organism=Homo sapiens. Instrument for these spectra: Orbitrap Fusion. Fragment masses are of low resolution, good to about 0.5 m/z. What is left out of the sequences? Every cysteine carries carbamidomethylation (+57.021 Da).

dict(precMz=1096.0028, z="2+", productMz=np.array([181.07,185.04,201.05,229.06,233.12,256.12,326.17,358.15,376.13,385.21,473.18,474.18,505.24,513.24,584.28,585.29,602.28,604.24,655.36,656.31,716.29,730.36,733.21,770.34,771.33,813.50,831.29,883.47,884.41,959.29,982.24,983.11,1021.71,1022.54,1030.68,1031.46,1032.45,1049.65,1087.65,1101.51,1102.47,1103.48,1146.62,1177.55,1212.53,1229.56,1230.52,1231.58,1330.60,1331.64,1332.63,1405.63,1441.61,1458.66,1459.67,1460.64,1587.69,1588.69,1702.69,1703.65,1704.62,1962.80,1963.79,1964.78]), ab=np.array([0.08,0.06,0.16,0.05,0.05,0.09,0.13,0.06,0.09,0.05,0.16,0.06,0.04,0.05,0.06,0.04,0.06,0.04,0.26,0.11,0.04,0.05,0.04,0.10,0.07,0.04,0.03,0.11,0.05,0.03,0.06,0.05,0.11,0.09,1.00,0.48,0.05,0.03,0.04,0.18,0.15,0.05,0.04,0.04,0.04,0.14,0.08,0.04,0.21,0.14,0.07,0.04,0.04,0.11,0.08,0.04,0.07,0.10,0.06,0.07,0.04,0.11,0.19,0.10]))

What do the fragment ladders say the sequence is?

The precursor ion at m/z 1096.0028 carries charge 2+, so its neutral mass is 2189.991 Da.

The y ions, taken from the C-terminus, build up from water plus a proton (19.018):
y 185.04: +166.02 = a gap (residues unknown)
y 256.12: +71.08 = A
y 385.21: +129.09 = E
y 513.24: +128.03 = K/Q
y 584.28: +71.04 = A
y 655.36: +71.08 = A
y 770.34: +114.98 = D
y 883.47: +113.13 = L/I
y 1101.51: +218.04 = possibly A + F, or A + M(+15.99), or M + S
y 1229.56: +128.05 = K/Q
y 1330.60: +101.04 = T
y 1458.66: +128.06 = K/Q
y 1587.69: +129.03 = E
y 1702.69: +115.00 = D
y 1962.80: +260.11 = possibly E + M, or F + L/I, or L/I + M(+15.99), or P + Y
Delta mass, final y ion to intact peptide (MH+): 228.20 = possibly D + L/I, or E + V, or M + P, or N + N

Here is the b series, read from the N-terminus and starting from a proton (1.007):
b2 229.06: +228.05 = possibly D + L/I, or E + V, or M + P, or N + N
b3 326.17: +97.11 = P
b5 604.24: +278.07 = possibly D + Y, or F + M, or M + M(+15.99)
b6 733.21: +128.97 = E

b 326.17 plus y 1702.69 differs from the neutral mass plus two protons by 163.15 = Y

Result: <gap 228.05>PYDE(K/Q)T(K/Q)<gap 218.04>LDAA(K/Q)EA<gap 166.02>, incomplete where a mass is shown. Any L could be I.

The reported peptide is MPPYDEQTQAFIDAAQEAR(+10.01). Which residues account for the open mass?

228.05: MP, 228.093 by calculation
218.04: AF, 218.106 by calculation
166.02: R(+10.01), 166.109 by calculation
Its calculated mass is 2189.993 Da, and the precursor gives 2189.991.

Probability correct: 0.99
What each peak is: 185.04 is y1 | 256.12 is y2 | 385.21 is y3 | 513.24 is y4 | 584.28 is y5 | 655.36 is y6 | 770.34 is y7 | 883.47 is y8 | 1101.51 is y10 | 1229.56 is y11 | 1330.60 is y12 | 1458.66 is y13 | 730.36 is y13 2+ | 1587.69 is y14 | 1702.69 is y15 | 1962.80 is y17 | 229.06 is b2 | 326.17 is b3 | 604.24 is b5 | 733.21 is b6 | 1212.53 is y11-NH3 | 1441.61 is y13-NH3 | 1021.71 is y18-H2O 2+ | 201.05 is a2 | 1030.68 is y18 2+ or y9 | 656.31 is y6 isotope | 884.41 is y8 isotope | 1102.47 is y10 isotope | 1230.52 is y11 isotope | 1331.64 is y12 isotope | 1459.67 is y13 isotope | 1703.65 is y15 isotope